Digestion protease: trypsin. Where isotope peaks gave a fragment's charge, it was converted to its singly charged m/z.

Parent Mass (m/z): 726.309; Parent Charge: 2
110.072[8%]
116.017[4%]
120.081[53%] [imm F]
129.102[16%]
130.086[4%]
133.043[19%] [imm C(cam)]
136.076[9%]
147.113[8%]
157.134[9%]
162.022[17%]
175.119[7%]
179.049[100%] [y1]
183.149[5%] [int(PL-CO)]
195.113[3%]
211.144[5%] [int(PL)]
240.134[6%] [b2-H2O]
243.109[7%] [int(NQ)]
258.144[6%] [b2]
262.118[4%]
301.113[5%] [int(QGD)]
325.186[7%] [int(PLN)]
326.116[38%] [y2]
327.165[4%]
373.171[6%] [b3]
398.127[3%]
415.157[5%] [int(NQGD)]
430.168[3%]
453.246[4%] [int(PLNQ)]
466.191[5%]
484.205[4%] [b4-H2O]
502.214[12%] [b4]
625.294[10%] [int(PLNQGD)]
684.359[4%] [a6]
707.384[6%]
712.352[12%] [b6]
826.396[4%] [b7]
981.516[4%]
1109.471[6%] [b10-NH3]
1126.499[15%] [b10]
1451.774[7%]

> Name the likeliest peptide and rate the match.
KEDEPLNQGDFC(+57.02)
Confidence: almost certain
Other contenders: n/a

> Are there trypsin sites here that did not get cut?
The sequence shows 1: after K1.

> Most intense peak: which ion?
The signal at m/z 179.049 corresponds to y1, namely the last residue (C), charge 1+.

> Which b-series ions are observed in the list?
b2, b3, b4, b6, b7 and b10.

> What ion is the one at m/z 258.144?
m/z 258.144 is due to b2, that is, the first 2 residues (KE), charge 1+.